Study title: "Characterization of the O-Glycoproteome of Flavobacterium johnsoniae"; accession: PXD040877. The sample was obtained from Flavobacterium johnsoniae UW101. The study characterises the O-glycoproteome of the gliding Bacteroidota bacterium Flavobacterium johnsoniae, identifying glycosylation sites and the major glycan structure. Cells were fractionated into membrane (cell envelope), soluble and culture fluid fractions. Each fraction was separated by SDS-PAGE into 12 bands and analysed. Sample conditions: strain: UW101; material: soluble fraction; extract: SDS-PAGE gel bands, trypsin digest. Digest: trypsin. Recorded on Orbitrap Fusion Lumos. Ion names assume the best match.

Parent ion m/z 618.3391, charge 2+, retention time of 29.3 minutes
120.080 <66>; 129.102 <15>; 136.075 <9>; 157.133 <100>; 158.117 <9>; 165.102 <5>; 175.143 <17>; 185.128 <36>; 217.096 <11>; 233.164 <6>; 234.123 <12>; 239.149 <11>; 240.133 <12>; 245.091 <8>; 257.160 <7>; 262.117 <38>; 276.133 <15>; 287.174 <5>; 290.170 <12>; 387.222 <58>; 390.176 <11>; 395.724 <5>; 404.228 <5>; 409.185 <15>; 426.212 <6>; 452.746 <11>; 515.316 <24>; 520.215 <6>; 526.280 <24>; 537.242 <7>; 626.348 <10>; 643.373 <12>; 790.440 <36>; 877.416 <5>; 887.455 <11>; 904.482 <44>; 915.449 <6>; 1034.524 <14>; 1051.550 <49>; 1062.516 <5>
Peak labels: none
Match: unknown